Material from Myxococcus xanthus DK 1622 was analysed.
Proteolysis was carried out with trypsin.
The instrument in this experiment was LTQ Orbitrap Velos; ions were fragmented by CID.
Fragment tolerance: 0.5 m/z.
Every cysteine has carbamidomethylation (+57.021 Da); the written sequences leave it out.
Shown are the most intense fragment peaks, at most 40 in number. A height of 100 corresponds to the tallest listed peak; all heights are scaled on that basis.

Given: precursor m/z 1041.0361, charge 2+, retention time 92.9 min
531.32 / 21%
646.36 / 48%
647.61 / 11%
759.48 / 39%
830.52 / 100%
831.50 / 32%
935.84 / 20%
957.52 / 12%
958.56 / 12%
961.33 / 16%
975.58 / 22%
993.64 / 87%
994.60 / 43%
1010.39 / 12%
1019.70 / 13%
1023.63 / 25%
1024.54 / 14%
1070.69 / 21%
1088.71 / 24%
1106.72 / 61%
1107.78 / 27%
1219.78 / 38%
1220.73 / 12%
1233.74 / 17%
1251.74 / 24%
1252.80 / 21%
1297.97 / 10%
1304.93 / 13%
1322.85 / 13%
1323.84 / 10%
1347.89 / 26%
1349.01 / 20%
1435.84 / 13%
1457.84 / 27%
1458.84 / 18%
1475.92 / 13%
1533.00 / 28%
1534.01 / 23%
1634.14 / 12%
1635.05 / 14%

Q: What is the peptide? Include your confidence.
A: FAGATTGQQLLYALDEQVR - 0.99

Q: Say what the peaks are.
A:
  531.32 b6-H2O or y4
  646.36 y5
  759.48 y6
  830.52 y7
  831.50 y7 isotope
  957.52 b10-H2O
  975.58 b10
  993.64 y8
  994.60 y8 isotope
  1070.69 b11-H2O
  1088.71 b11
  1106.72 y9
  1107.78 y9 isotope
  1219.78 y10
  1220.73 y10 isotope
  1233.74 b12-H2O
  1251.74 b12
  1252.80 b12 isotope
  1322.85 b13
  1323.84 b13 isotope
  1347.89 y11
  1349.01 y11 isotope
  1435.84 b14
  1457.84 y12-H2O
  1475.92 y12
  1533.00 y13
  1534.01 y13 isotope

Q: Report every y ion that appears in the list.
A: y5, y6, y7, y8, y9, y10, y11, y12 and y13.